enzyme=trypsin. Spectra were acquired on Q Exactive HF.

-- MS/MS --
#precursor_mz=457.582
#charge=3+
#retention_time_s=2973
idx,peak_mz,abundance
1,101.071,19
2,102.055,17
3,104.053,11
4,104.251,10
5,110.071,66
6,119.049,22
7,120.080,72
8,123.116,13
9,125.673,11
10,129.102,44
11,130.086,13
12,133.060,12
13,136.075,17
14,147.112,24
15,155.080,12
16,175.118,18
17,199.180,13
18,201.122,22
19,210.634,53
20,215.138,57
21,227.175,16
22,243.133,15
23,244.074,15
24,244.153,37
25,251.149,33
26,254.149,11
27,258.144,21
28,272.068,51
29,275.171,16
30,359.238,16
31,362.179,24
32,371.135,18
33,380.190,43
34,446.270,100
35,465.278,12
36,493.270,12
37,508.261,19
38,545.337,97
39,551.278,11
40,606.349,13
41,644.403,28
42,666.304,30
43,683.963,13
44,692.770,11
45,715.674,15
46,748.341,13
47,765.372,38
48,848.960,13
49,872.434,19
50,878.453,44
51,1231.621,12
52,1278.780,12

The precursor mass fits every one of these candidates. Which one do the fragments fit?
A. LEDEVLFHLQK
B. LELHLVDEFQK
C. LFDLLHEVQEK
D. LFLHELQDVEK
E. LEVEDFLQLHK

B, LELHLVDEFQK.

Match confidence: 99%
Ion assignments:
101.071,imm(Q)
102.055,imm(E)
110.071,imm(H)
120.080,imm(F)
129.102,y1-H2O
130.086,y1-NH3
147.112,y1
215.138,a2
243.133,b2
258.144,y2-NH3
275.171,y2
362.179,int ELH-H2O
380.190,int ELH
465.278,a4
493.270,b4
508.261,y8++
551.278,y4
606.349,b5
666.304,y5
748.341,y6-NH3
765.372,y6
878.453,y7